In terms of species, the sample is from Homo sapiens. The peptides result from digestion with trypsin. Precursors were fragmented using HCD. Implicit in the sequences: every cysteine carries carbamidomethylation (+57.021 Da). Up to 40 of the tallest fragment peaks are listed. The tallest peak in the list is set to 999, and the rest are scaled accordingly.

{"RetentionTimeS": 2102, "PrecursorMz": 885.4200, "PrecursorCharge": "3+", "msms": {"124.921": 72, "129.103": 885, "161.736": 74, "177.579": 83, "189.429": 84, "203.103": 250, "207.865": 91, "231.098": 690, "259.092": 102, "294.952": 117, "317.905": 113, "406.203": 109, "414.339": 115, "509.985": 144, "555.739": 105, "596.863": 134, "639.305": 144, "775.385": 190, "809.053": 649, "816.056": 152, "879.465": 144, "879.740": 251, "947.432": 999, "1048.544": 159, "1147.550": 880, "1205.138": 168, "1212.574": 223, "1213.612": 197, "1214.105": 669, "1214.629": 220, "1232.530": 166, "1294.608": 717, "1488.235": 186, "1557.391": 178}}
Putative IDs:
* TEMGNKNEVNDKFSIGDLQEEEK [probable]
Modifications: none
Molecular formula: C110H176N30O44S
Precursor error: +7.7 ppm
Share of listed intensity explained: 58%
Residues whose order the peaks leave open: T1-E2, M3-D11, S14-I15, G16-D17, L18-E20, E21-K23
Ion assignments: {"129.103": "y1-H2O", "203.103": "y3^2+", "231.098": "b2", "259.092": "int. EE", "639.305": "y11-NH3^2+", "775.385": "y6", "879.740": "p-NH3^3+", "947.432": "y8", "1147.550": "y10", "1212.574": "y21^2+", "1232.530": "b11", "1294.608": "y11"}